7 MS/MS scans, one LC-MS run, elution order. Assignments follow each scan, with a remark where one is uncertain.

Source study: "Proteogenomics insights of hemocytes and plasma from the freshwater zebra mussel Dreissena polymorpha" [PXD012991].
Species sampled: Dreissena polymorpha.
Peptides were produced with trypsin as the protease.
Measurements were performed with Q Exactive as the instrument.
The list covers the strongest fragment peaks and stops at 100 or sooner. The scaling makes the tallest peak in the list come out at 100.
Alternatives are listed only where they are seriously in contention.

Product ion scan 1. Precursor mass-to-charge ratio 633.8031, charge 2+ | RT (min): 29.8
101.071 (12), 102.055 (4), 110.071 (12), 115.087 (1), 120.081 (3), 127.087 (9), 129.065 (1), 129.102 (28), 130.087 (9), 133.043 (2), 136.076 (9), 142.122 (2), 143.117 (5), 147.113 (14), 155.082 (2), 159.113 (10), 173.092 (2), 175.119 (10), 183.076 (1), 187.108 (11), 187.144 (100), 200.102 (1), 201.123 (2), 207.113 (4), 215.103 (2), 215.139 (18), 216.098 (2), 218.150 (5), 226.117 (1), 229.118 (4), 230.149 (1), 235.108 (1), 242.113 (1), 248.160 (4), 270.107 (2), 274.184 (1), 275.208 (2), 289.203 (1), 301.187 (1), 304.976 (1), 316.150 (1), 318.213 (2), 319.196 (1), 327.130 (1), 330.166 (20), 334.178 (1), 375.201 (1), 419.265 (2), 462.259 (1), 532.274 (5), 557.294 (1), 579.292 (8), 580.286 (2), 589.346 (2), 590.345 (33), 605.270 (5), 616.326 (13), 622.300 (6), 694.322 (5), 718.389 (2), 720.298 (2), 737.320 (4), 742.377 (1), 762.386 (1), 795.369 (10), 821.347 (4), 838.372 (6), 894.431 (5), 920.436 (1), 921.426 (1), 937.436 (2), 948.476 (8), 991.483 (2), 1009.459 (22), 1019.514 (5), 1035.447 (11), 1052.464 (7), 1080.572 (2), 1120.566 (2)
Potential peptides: {"TIDVTDC(cam)GSK(carb)K": 0.85, "none of these": 0.15}
Annotation: y1-H2O = 129.102 | y1-NH3 = 130.087 | imm C(cam) = 133.043 | y1 = 147.113 | int. DV-CO = 187.108 | a2 = 187.144 | int. VT = 201.123 | int. DV = 215.103 | b2 = 215.139 | int. ID = 229.118 | y2-NH3 = 301.187 | int. DVT = 316.150 | y2 = 318.213 | b3 = 330.166 | y5-NH3 = 605.270 | y5 = 622.300 | y6-NH3 = 720.298 | y6 = 737.320 | y7-NH3 = 821.347 | y7 = 838.372 | y8 = 937.436 | y9-NH3 = 1035.447 | y9 = 1052.464

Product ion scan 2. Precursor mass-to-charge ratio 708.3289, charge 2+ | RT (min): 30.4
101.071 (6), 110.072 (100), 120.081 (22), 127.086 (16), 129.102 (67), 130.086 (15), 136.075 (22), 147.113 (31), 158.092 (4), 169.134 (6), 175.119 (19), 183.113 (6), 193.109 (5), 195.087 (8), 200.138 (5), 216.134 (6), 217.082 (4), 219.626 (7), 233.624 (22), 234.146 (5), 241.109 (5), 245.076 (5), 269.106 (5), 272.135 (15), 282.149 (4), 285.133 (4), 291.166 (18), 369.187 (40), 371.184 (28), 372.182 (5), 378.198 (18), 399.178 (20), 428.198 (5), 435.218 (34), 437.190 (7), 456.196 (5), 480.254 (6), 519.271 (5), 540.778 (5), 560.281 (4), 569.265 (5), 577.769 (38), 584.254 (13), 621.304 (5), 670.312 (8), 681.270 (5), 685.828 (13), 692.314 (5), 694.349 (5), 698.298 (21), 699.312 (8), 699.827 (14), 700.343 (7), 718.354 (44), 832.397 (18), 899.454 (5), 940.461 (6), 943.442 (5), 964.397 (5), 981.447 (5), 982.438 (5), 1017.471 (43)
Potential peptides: {"GGFHGQNPWGSGSK": 0.75, "none of these": 0.25}
Annotation: imm Q = 101.071 | imm H = 110.072 | imm F = 120.081 | y1-H2O = 129.102 | y1-NH3 = 130.086 | y1 = 147.113 | int. HG = 195.087 | y2-H2O = 216.134 | y2 = 234.146 | int. FH = 285.133 | y3 = 291.166 | a4 = 371.184 | y4 = 378.198 | b4 = 399.178 | y5 = 435.218 | int. HGQN = 437.190 | b5 = 456.196 | y11-NH3^2 = 569.265 | y11^2 = 577.769 | b6 = 584.254 | y6 = 621.304 | b7-NH3 = 681.270 | b7 = 698.298 | p-H2O^2 = 699.312 | y7-H2O = 700.343 | y7 = 718.354 | y8 = 832.397 | y9-NH3 = 943.442 | b9-NH3 = 964.397 | b9 = 981.447 | y10 = 1017.471

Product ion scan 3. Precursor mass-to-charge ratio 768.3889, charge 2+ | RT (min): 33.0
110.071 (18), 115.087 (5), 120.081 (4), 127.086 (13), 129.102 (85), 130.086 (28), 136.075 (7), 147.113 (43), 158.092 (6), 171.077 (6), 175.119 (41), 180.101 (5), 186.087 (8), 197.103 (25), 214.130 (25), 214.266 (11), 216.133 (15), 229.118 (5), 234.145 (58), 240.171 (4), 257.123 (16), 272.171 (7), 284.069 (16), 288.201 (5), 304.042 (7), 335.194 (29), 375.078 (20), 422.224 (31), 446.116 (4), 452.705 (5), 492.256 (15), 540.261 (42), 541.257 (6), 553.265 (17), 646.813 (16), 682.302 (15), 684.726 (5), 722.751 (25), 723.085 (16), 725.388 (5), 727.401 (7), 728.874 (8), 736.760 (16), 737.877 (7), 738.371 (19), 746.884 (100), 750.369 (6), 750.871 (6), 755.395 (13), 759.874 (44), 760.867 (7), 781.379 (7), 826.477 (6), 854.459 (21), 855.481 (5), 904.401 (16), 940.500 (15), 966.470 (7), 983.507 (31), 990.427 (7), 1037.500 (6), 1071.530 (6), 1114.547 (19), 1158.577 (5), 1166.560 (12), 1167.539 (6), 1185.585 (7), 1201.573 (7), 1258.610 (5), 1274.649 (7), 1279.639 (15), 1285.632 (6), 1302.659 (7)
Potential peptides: {"GRPC(cam)K(carb)IVEMSTSK": 0.90}
Annotation: y1-H2O = 129.102 | y1-NH3 = 130.086 | y1 = 147.113 | b2-NH3 = 197.103 | b2 = 214.130 | y2-H2O = 216.133 | int. VE = 229.118 | y2 = 234.145 | y3 = 335.194 | y4 = 422.224 | b8^2 = 492.256 | y5 = 553.265 | y6 = 682.302 | a6 = 727.401 | b6-NH3 = 738.371 | b6 = 755.395 | p-NH3^2 = 759.874 | y7 = 781.379 | b7 = 854.459 | b8-NH3 = 966.470 | b8 = 983.507 | b9 = 1114.547 | b10 = 1201.573

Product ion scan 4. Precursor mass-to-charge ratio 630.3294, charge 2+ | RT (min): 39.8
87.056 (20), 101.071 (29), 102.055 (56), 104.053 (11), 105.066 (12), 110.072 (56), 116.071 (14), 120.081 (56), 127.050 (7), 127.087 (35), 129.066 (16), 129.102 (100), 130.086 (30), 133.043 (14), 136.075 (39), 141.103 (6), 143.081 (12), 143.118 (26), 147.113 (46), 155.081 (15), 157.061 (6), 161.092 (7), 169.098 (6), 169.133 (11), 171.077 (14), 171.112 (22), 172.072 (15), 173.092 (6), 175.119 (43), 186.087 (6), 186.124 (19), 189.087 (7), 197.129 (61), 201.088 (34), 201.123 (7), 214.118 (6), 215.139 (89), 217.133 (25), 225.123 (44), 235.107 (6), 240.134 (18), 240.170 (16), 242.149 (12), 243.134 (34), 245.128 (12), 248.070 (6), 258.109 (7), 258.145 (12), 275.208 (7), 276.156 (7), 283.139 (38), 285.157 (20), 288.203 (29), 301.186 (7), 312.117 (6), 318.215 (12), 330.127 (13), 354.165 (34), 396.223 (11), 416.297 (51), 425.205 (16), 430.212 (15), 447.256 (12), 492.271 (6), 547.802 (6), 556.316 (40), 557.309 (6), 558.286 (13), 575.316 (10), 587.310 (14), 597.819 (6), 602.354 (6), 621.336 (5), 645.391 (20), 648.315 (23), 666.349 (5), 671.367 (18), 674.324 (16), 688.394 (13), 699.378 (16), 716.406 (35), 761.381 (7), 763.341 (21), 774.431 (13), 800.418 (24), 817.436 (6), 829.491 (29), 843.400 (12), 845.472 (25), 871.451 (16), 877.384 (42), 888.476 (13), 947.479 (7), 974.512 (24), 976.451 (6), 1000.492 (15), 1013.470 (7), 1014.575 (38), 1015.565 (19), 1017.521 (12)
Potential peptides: {"ELEAELQEK(carb)K": 0.90}
Annotation: imm Q = 101.071 | a1 = 102.055 | y1-H2O = 129.102 | y1-NH3 = 130.086 | y1 = 147.113 | a2 = 215.139 | b2-H2O = 225.123 | b2 = 243.134 | y2-NH3 = 301.186 | int. EAE-H2O = 312.117 | y2 = 318.215 | int. EAE = 330.127 | b3-H2O = 354.165 | b4-H2O = 425.205 | y3 = 447.256 | y4-H2O = 557.309 | y4-NH3 = 558.286 | y4 = 575.316 | y5-NH3 = 671.367 | y5 = 688.394 | y6-NH3 = 800.418 | y6 = 817.436 | y7-NH3 = 871.451 | y7 = 888.476 | y8-NH3 = 1000.492 | y8 = 1017.521

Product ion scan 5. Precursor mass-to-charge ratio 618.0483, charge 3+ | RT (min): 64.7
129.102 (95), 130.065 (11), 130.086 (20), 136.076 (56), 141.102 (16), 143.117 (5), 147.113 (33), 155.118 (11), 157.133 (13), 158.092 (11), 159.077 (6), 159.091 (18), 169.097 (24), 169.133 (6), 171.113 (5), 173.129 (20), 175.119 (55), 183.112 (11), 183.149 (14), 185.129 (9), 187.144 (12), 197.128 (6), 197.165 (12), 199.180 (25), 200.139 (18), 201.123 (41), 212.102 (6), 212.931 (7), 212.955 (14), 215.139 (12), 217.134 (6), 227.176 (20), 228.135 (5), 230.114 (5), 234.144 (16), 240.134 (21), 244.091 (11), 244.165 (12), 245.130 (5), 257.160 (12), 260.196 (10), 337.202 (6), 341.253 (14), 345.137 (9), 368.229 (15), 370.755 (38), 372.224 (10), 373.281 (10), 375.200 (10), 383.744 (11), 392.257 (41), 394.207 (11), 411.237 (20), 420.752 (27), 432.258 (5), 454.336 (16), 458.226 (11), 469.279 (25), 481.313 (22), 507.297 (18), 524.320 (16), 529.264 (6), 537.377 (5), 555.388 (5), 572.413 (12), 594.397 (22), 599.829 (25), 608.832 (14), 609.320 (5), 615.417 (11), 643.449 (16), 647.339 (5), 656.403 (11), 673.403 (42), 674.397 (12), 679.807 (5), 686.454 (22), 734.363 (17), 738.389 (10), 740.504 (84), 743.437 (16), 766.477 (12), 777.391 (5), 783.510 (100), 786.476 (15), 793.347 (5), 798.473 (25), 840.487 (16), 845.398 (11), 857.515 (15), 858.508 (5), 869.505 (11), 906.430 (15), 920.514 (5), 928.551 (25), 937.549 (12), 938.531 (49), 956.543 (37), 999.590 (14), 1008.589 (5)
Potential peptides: {"KIVLTQDASLPAAK(carb)LIK": 0.90}
Annotation: y1-H2O = 129.102 | y1-NH3 = 130.086 | y1 = 147.113 | y3^2 = 187.144 | int. PAA = 240.134 | y2 = 260.196 | b3 = 341.253 | int. TQD = 345.137 | y3 = 373.281 | y7-NH3^2 = 383.744 | y7^2 = 392.257 | int. PAAK(carb) = 411.237 | b4 = 454.336 | int. LTQD = 458.226 | int. PAAK(carb)L = 524.320 | b5-H2O = 537.377 | b5 = 555.388 | y5 = 615.417 | y6 = 686.454 | y7-NH3 = 766.477 | y7 = 783.510 | b7 = 798.473 | b8 = 869.505 | b9-H2O = 938.531 | b9 = 956.543

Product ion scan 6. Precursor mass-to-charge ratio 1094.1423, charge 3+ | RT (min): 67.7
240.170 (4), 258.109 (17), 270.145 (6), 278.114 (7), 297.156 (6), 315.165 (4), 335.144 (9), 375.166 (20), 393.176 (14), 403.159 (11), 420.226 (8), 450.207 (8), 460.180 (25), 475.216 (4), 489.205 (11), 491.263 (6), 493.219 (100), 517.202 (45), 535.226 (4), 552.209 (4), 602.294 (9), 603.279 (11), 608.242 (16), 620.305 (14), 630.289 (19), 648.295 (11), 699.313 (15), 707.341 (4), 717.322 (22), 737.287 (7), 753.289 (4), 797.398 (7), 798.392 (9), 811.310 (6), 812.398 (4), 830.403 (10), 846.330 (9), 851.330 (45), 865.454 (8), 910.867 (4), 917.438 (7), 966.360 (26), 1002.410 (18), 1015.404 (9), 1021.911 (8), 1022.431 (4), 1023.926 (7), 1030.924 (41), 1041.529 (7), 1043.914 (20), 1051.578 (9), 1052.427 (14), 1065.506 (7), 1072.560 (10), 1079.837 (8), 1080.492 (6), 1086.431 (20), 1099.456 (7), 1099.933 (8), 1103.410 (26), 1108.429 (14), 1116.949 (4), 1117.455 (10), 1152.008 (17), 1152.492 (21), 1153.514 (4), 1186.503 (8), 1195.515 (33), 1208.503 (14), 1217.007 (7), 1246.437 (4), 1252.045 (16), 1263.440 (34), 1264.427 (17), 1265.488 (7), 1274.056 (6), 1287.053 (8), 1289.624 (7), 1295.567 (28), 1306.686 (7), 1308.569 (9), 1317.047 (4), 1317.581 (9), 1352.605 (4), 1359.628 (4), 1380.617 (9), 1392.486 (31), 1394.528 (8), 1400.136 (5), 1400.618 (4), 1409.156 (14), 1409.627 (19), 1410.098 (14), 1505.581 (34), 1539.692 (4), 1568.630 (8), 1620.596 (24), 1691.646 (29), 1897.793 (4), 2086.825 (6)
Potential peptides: {"EAGYGGLSLSIEGPSK(carb)ADIEC(cam)HDNEDGTC(cam)R": 0.80, "none of these": 0.20}
Annotation: b3 = 258.109 | int. GYG = 278.114 | int. GGLS = 315.165 | y2 = 335.144 | b4-H2O = 403.159 | b5-H2O = 460.180 | y4-H2O = 475.216 | y4 = 493.219 | b6-H2O = 517.202 | y9^2 = 552.209 | y5 = 608.242 | a7 = 620.305 | b7-H2O = 630.289 | b7 = 648.295 | b8-H2O = 717.322 | y6 = 737.287 | y12^2 = 753.289 | b9-H2O = 830.403 | y14^2 = 846.330 | y7 = 851.330 | b10-H2O = 917.438 | y8 = 966.360 | y17-NH3^2 = 1015.404 | y17^2 = 1023.926 | y18-NH3^2 = 1043.914 | y18^2 = 1052.427 | b21-H2O^2 = 1080.492 | y9 = 1103.410 | y19-NH3^2 = 1108.429 | y19^2 = 1116.949 | y21-NH3^2 = 1208.503 | y21^2 = 1217.007 | y10-NH3 = 1246.437 | y10 = 1263.440 | y23-NH3^2 = 1308.569 | y23^2 = 1317.047 | y11 = 1392.486 | y12 = 1505.581 | y13 = 1620.596 | y14 = 1691.646 | y18-NH3 = 2086.825

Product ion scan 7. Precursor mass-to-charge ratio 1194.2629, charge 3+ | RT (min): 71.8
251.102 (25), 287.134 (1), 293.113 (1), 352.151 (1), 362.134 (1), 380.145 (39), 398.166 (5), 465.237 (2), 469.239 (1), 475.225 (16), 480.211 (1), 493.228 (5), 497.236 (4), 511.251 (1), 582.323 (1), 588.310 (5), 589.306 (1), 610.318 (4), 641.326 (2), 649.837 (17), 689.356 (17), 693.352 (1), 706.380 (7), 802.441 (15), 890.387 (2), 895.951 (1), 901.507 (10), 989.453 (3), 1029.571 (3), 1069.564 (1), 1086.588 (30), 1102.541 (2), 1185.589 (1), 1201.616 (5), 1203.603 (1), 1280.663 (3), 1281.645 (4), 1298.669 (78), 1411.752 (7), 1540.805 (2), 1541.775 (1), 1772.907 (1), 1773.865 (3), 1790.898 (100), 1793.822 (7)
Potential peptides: unidentified